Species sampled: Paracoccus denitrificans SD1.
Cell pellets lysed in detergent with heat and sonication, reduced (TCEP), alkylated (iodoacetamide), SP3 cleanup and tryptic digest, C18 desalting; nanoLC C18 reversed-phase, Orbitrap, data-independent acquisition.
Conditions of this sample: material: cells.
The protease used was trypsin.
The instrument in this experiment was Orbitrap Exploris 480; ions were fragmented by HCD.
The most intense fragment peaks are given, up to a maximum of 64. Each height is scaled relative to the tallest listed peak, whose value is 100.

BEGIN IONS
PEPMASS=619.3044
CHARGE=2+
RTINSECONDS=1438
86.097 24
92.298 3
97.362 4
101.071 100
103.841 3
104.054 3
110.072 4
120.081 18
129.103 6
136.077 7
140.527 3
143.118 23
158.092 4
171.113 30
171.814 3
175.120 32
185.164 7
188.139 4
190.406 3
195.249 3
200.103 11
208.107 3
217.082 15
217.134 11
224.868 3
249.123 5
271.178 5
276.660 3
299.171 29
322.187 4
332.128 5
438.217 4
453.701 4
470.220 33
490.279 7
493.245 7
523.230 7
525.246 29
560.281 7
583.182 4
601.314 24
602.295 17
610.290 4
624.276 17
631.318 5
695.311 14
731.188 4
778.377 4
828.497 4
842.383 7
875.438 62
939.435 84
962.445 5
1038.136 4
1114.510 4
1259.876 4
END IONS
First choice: VAQPFATSGGM(ox)R (99%)
Mods: oxidation on M11
Calculated monoisotopic mass: 1236.5921 Da
Mass error: +1.7 ppm
Share of listed intensity explained: 70%
Backbone bonds with an ion: 7 of 11
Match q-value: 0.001
Species: Paracoccus denitrificans
Measured neutral mass: 1236.594 Da
Ions assigned:
101.071  imm(Q)
104.054  imm(M)
120.081  imm(F)
143.118  a_2
158.092  y_1-NH3
171.113  b_2
175.120  y_1
200.103  AQ internal
271.178  a_3
299.171  b_3
470.220  y_9 2+
523.230  y_5
525.246  y_10-H2O 2+
560.281  y_6-CH4SO
624.276  y_6
631.318  y_7-CH4SO
695.311  y_7
842.383  y_8
875.438  y_9-CH4SO
939.435  y_9